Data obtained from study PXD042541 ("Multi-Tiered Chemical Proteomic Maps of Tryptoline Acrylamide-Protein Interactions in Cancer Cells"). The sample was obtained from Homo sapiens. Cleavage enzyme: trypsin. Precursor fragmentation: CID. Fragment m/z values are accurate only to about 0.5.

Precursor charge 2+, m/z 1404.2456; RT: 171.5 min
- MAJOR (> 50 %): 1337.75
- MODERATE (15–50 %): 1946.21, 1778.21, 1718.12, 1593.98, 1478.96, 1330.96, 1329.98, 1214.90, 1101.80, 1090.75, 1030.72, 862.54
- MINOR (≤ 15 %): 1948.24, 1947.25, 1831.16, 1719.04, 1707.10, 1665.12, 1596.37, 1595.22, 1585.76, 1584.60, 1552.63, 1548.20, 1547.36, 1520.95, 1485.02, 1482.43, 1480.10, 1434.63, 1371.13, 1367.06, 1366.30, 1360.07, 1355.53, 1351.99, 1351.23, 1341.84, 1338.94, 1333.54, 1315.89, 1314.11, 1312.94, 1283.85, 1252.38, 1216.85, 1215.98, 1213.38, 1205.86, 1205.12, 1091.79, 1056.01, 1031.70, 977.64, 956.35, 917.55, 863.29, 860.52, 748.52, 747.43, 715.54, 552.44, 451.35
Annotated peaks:
mz,ion
451.35,y1
552.44,y2
715.54,y3
747.43,b4
748.52,b4 isotope
860.52,b5
862.54,y4
917.55,b6
977.64,y5
1030.72,b7
1031.70,b7 isotope
1090.75,y6
1091.79,y6 isotope
1101.80,b8
1205.86,y7
1214.90,b9
1215.98,b9 isotope
1216.85,y18++
1312.94,b10-NH3
1314.11,b10-NH3 isotope
1329.98,b10
1330.96,b10 isotope
1478.96,y9
1480.10,y9 isotope
1593.98,y10
1707.10,y11
1718.12,b13
1719.04,b13 isotope
1778.21,y12
1831.16,b14
1946.21,b15
1947.25,b15 isotope
1948.24,y14
Best candidate: (+304.21)-ANQELGLALDSWDLDFYTK(+304.21) (confidence 99%)
Calculated monoisotopic mass: 2806.4675 Da
Mass error: +3.3 ppm
Source protein: Phosphoribosylformylglycinamidine synthase (PFAS, O15067)
Organism: Homo sapiens
Precursor neutral mass: 2806.477 Da